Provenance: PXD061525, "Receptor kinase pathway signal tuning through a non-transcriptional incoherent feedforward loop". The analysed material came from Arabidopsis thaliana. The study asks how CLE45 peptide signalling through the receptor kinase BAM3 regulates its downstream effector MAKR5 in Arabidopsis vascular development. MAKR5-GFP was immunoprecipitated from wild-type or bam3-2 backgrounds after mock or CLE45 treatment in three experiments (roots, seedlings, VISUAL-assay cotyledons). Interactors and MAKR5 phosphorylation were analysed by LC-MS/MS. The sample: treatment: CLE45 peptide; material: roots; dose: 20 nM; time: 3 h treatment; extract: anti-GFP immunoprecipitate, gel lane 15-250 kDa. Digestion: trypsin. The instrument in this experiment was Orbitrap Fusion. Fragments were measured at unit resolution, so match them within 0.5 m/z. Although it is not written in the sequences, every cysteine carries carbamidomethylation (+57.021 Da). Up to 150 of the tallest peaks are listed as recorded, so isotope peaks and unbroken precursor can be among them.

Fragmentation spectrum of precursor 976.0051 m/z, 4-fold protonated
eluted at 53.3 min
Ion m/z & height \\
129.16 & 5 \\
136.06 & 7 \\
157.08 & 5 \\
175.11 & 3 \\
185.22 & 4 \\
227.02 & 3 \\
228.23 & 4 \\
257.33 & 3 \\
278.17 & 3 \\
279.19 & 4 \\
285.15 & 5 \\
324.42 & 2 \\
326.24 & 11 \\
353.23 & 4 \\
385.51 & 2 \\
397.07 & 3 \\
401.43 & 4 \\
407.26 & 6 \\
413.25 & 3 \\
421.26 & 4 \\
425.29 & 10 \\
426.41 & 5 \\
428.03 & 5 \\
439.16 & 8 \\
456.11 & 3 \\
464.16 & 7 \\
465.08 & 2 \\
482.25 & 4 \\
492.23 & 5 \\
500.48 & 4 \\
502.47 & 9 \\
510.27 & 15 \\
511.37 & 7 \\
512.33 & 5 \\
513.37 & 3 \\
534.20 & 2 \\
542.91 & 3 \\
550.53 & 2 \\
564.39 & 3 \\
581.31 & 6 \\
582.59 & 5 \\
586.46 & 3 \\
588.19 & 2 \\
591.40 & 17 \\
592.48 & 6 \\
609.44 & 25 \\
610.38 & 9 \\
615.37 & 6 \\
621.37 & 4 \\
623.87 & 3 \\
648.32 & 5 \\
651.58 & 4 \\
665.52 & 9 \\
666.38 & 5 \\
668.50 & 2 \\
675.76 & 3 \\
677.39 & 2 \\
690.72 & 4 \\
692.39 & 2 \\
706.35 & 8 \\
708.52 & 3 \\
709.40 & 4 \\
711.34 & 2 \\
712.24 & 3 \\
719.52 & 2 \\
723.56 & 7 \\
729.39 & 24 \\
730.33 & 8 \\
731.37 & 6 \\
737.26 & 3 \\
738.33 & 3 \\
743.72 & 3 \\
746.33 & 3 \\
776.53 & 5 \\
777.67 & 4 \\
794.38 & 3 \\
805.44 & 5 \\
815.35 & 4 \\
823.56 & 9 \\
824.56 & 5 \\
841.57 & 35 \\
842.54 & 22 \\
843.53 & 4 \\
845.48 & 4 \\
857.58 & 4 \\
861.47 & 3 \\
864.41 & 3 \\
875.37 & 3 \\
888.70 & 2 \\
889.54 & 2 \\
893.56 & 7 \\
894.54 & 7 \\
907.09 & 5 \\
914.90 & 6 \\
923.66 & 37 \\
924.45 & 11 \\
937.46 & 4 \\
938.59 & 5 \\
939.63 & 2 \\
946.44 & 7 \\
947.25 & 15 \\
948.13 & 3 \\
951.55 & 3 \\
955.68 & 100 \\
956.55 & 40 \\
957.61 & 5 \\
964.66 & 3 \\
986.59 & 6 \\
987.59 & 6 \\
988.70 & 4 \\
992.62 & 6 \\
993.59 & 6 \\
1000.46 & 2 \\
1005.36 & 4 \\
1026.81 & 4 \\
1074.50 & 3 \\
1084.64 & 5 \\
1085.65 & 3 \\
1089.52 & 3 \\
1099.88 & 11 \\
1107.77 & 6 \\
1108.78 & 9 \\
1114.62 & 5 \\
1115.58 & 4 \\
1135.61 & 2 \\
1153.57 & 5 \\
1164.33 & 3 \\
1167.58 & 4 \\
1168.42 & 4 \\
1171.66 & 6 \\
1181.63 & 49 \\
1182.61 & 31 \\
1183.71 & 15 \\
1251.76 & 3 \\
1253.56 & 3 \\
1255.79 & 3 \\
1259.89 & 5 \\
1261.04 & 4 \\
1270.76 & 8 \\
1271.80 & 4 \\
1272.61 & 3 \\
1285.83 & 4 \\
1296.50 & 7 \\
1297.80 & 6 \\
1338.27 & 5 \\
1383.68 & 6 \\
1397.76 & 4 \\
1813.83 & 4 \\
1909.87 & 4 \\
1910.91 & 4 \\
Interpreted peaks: 175.11 -> y1 +R, 401.43 -> y3 +II, 502.47 -> y4 +T, 841.57 -> y7 +PEI, 955.68 -> y8 +N, 1084.64 -> y9 +E, 1181.63 -> y10 +P, 157.08 -> b2 +GV, 285.15 -> b3 +Q, 723.56 -> b7, 893.56 -> b9 +AV, 992.62 -> b10 +V, 1107.77 -> b11 +D, 1270.76 -> b12 +Y, 947.25 -> b18 2+, 823.56 -> y7-H2O, 776.53 -> b8-H2O, 129.16 -> a2, 257.33 -> a3, 591.40 -> b6-NH3 or y10 2+, 136.06 -> immonium Y, 842.54 -> y7 13C, 956.55 -> y8 13C, 1085.65 -> y9 13C, 1182.61 -> y10 13C, 1271.80 -> b12 13C
Match: GVQPLLDAVVDYLPSPVEVPPM[Oxidation]NGTDPENPEITIIR
Match probability: 98%
Molecular formula: C174H278N42O57S; Calculated mass: 3899.9867 Da; Precursor mass error: +1.2 ppm; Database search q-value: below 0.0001; Observed mass: 3899.991 Da; Order not shown by the fragments: G1-V2, P4-D7, A8-V9, L13-E18, V19-D26, P30-I32